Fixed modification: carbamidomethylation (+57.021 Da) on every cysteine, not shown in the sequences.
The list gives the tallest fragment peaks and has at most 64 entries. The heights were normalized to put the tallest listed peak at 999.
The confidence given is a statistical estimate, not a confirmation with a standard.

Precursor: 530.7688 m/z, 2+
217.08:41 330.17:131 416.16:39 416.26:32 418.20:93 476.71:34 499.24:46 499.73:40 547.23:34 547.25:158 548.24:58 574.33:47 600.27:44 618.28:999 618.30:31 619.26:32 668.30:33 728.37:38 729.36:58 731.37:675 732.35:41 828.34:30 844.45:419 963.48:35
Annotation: 418.20: y(3) +NER; 547.25: y(4) +E; 618.28: y(5) +A; 731.37: y(6) +I; 844.45: y(7) +L; 217.08: b(2) +SE; 330.17: b(3) +L; 600.27: y(5)-H2O
Possible identities:
1. SELIAENER - 99%
Mods: none
Elemental formula: C43H73N13O18
Calculated mass: 1059.5197 Da
Precursor mass error: +3.2 ppm
Intensity explained: 80%
Bonds covered: 5 of 8
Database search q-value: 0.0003
Observed mass: 1059.523 Da

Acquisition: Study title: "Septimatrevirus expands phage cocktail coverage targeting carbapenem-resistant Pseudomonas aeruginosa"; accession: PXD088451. Enzyme: trypsin. The peptides were measured on timsTOF HT.